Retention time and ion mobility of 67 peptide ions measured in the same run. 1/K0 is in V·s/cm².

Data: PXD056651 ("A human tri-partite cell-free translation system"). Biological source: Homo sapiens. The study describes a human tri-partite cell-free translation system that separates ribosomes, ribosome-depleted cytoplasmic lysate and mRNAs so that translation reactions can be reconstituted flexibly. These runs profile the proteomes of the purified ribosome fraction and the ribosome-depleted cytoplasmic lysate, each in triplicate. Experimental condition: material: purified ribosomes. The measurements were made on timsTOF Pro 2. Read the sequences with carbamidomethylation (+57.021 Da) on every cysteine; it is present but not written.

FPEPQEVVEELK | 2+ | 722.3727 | 82.8 min | 0.991
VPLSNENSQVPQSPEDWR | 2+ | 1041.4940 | 60.5 min | 1.150
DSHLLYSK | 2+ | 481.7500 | 22.8 min | 0.805
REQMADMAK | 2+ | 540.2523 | 12.5 min | 0.843
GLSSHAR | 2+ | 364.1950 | 6.3 min | 0.736
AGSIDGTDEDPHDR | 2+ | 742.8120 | 14.0 min | 0.959
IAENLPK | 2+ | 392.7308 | 26.5 min | 0.731
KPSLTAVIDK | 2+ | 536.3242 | 37.6 min | 0.862
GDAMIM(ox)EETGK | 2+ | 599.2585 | 30.1 min | 0.870
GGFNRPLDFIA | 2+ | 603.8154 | 80.8 min | 0.880
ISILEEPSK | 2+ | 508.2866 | 49.7 min | 0.831
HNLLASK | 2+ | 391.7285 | 13.3 min | 0.752
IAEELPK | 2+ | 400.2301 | 30.5 min | 0.745
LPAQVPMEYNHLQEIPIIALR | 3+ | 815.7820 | 100.4 min | 0.948
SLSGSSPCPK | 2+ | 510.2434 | 14.6 min | 0.810
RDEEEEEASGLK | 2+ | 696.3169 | 14.9 min | 0.944
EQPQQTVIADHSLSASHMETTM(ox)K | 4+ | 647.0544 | 39.4 min | 0.904
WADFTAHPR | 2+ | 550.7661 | 35.9 min | 0.886
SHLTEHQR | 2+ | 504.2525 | 4.5 min | 0.821
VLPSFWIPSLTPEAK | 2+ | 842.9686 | 104.4 min | 1.072
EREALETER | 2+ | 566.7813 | 11.5 min | 0.859
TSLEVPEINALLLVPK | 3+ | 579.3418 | 104.6 min | 0.850
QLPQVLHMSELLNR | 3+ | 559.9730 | 81.5 min | 0.828
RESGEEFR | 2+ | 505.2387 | 9.9 min | 0.817
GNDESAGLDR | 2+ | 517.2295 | 13.6 min | 0.821
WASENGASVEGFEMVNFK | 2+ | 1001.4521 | 85.3 min | 1.144
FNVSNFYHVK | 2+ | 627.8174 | 57.7 min | 0.964
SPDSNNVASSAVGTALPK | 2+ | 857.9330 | 53.1 min | 1.072
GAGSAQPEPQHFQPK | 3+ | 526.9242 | 21.6 min | 0.852
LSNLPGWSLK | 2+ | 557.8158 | 71.7 min | 0.865
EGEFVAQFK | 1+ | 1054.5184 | 52.6 min | 1.185
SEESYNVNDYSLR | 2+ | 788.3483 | 48.7 min | 1.009
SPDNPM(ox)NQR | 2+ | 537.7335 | 9.0 min | 0.834
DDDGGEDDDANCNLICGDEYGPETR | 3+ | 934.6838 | 60.3 min | 0.954
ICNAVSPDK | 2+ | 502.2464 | 16.3 min | 0.825
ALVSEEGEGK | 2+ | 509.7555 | 18.2 min | 0.828
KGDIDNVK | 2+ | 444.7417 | 9.3 min | 0.784
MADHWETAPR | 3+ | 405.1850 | 25.8 min | 0.772
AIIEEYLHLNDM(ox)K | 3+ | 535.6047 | 71.6 min | 0.794
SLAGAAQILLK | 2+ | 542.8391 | 76.4 min | 0.871
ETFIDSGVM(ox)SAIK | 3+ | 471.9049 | 40.2 min | 0.755
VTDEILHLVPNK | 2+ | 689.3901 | 64.9 min | 1.002
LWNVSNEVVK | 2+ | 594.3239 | 59.6 min | 0.897
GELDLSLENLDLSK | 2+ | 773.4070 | 90.3 min | 1.017
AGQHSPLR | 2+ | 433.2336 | 9.1 min | 0.772
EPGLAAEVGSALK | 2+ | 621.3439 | 66.5 min | 0.920
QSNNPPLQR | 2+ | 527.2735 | 15.3 min | 0.833
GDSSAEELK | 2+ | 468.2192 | 12.5 min | 0.782
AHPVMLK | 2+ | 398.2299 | 15.8 min | 0.803
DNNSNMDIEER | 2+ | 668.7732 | 25.7 min | 0.920
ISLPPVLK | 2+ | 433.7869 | 74.2 min | 0.763
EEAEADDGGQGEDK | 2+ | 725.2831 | 9.1 min | 0.929
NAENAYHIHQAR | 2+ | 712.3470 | 11.5 min | 0.993
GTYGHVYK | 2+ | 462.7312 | 11.2 min | 0.795
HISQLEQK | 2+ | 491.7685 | 11.2 min | 0.837
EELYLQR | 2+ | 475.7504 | 37.4 min | 0.806
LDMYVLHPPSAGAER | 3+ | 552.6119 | 65.2 min | 0.825
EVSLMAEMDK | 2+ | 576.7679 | 59.1 min | 0.883
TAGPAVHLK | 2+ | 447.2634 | 19.9 min | 0.801
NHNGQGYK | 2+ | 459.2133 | 0.2 min | 0.773
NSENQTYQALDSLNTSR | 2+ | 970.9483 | 55.1 min | 1.104
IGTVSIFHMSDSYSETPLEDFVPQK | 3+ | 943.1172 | 101.1 min | 0.959
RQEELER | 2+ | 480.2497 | 8.9 min | 0.813
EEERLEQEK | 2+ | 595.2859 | 9.9 min | 0.875
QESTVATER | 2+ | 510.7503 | 10.3 min | 0.819
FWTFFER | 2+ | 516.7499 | 88.0 min | 0.859
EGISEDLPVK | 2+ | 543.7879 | 52.9 min | 0.829